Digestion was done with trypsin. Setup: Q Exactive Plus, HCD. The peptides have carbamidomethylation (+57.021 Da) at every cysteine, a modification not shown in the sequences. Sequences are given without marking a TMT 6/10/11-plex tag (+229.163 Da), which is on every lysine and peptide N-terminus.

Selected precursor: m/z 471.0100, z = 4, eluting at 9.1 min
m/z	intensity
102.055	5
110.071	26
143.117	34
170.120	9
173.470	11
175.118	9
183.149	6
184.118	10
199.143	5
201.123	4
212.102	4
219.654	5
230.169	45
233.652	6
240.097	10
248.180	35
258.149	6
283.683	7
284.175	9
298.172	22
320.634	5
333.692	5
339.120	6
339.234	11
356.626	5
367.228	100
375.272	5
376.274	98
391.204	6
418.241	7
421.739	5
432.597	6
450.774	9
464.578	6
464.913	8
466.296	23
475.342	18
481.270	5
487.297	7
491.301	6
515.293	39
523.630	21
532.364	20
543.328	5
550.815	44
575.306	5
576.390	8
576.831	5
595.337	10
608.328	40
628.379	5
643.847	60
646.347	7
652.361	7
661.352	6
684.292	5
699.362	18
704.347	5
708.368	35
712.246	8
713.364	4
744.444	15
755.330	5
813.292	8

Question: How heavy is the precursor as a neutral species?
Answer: From (m/z − 1.00728) × 4 we get 1880.011 Da.

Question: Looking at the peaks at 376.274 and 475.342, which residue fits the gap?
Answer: Gap of 99.068 observed, consistent with residue mass 99.068 for valine (V).

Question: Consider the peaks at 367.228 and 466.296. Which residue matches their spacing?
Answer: Gap 99.068: valine (V), residue mass 99.068.

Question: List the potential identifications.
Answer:
#1 HVEADAERPDGVK, 0.99

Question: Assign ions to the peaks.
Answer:
376.274  y1
475.342  y2
532.364  y3
744.444  y5
450.774  y6²⁺
515.293  y7²⁺
550.815  y8²⁺
608.328  y9²⁺
643.847  y10²⁺
708.368  y11²⁺
367.228  b1
184.118  b1²⁺
466.296  b2
233.652  b2²⁺
595.337  b3
298.172  b3²⁺
333.692  b4²⁺
391.204  b5²⁺
699.362  y11-H2O²⁺
339.234  a1
102.055  E immonium
110.071  H immonium
230.169  cleaved tag